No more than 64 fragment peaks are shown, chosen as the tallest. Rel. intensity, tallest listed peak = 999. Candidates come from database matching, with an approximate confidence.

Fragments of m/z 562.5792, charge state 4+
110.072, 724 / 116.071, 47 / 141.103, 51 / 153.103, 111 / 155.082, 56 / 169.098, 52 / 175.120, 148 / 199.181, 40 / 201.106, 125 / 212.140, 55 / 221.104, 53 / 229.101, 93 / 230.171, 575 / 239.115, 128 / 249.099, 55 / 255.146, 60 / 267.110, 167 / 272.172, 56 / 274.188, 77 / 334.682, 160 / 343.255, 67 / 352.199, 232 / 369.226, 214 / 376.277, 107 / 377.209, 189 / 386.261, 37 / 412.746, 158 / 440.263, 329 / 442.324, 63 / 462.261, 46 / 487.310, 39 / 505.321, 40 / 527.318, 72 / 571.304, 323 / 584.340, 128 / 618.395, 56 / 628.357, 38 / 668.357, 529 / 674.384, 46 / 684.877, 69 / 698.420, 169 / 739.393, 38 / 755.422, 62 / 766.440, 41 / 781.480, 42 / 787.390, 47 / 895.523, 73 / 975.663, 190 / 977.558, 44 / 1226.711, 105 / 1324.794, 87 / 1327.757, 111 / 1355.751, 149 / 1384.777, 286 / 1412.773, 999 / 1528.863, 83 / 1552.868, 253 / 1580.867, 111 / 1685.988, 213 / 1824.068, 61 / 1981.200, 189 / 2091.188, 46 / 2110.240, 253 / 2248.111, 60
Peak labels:
376.28: y1 +K[+229.1629]
505.32: y2 +E
975.66: y4 +K[+229.1629]L
1324.79: y7 +AYD
698.42: y8^2 +A
1981.20: y11 +EK[+229.1629]V
2110.24: y12 +E
267.11: b2 +HE
377.21: b4^2 +EK[+229.1629]
462.26: b6^2 +VA
487.31: y2-H2O
249.10: b2-H2O
239.12: a2
110.07: imm. H
230.17: tag ion
Match: HEEK[+229.1629]VAAYDK[+229.1629]LEK[+229.1629] [very high]
Calculated monoisotopic mass: 2246.2879 Da
Matched intensity: 32%
Backbone bonds with an ion: 8 of 12
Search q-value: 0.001
Protein match: Myosin-9 (MYH9, P35579)

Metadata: Source organism: Homo sapiens. For digestion, trypsin was used. The instrument was Q Exactive HF-X. These are deconvoluted peaks, so an ion of higher charge, the precursor included, can appear at its 1+ m/z.